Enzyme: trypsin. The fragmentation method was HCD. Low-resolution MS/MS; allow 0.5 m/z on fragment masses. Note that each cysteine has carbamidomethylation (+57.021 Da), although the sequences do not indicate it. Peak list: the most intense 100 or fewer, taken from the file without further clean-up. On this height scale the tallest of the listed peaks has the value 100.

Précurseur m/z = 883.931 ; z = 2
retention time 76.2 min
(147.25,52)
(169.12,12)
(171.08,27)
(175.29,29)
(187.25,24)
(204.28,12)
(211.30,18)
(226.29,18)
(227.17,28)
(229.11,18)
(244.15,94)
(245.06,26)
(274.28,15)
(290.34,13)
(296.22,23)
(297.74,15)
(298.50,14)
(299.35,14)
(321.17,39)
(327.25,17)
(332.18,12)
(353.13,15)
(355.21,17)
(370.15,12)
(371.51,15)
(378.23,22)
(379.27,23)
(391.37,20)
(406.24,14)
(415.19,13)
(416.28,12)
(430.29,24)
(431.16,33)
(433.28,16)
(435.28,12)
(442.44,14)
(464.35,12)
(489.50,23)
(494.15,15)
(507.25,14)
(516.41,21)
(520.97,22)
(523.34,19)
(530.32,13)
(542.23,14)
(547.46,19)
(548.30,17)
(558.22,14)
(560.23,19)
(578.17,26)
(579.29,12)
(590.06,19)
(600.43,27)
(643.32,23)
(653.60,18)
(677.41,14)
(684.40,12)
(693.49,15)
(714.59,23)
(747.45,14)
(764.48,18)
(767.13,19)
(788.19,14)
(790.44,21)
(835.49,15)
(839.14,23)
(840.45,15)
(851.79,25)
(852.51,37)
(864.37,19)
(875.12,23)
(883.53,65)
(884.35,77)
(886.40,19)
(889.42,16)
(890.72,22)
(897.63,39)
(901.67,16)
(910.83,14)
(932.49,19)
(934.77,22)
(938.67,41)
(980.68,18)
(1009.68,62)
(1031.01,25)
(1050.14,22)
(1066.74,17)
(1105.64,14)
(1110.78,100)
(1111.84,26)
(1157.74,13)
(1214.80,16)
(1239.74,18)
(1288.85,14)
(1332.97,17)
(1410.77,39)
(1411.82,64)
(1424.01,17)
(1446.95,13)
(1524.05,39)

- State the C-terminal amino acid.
  Residue: arginine (R).

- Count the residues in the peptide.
  The peptide has 16 residues.

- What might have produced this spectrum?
  DQLGNETASATYELVR
Probability: 0.99

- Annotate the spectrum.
  175.29 (y1), 226.29 (b2-H2O), 227.17 (b2-NH3), 244.15 (b2), 274.28 (y2), 516.41 (y4), 851.79 (y7), 875.12 (p-H2O 2+), 938.67 (y8), 1009.68 (y9), 1110.78 (y10), 1111.84 (y10 isotope), 1239.74 (y11), 1410.77 (y13), 1524.05 (y14)

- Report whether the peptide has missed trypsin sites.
  No.